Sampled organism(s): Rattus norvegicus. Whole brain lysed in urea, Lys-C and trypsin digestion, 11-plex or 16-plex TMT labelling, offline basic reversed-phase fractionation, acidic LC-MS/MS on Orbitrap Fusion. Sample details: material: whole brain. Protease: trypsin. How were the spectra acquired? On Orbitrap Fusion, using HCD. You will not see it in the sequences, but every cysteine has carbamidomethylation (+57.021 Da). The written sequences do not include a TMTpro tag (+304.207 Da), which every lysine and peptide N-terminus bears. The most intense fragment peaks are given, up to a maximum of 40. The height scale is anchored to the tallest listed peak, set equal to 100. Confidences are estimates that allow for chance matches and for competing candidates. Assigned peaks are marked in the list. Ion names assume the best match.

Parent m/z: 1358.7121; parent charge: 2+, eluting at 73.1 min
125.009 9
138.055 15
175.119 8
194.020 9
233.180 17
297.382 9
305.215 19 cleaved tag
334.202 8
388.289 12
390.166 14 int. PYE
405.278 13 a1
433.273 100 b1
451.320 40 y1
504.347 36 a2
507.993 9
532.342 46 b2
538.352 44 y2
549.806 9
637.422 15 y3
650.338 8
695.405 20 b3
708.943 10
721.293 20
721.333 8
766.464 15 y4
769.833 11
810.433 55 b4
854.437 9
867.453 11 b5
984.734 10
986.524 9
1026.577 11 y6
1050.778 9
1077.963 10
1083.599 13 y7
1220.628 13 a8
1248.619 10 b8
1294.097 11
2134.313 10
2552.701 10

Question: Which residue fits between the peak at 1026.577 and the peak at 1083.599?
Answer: Here the gap is 57.022, a match for glycine (G) with its residue mass of 57.021.

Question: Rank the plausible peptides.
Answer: QVYDGFSFIGNTGPYEVSK
Conf.: almost certain, 99%

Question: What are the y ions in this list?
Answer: y1, y2, y3, y4, y6 and y7.

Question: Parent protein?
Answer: Translin-associated protein X (Tsnax, Q9JHB5), residues 223 to 241.

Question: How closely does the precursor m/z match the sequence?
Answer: The m/z calculates to 1358.7093, so the error is +2.0 ppm.

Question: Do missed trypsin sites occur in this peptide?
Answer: Zero.